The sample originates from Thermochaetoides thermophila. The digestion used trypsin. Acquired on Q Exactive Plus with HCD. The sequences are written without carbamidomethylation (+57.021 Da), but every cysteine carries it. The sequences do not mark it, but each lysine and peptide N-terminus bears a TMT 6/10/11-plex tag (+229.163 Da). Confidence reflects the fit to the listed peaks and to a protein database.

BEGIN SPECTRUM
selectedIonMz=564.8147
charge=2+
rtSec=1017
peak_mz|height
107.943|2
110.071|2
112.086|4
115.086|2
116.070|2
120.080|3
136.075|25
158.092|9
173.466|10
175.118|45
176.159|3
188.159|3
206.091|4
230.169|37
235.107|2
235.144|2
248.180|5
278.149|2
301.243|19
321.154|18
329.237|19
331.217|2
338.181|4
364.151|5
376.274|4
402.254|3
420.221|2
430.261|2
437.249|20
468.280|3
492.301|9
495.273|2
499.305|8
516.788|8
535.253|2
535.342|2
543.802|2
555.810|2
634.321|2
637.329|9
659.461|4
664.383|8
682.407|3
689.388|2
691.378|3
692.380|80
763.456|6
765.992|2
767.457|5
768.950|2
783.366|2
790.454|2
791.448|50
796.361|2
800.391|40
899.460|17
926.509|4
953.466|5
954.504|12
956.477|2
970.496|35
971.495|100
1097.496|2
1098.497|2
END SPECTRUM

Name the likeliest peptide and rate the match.
VYAEVYR
Confidence in the match: 95%

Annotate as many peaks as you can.
- imm(R-NH3), 112.086
- imm(Y), 136.075
- y1-NH3+, 158.092
- y1+, 175.118
- cleaved tag, 230.169
- int. YA, 235.107
- a1+, 301.243
- y2-NH3+, 321.154
- b1+, 329.237
- y2+, 338.181
- int. YAE, 364.151
- y3-NH3+, 420.221
- y3+, 437.249
- b2+, 492.301
- a3+, 535.342
- precursor-H2O++, 555.810
- y5+, 637.329
- a4+, 664.383
- b4+, 692.380
- a5+, 763.456
- y6-NH3+, 783.366
- b5+, 791.448
- y6+, 800.391
- a6+, 926.509
- b6+, 954.504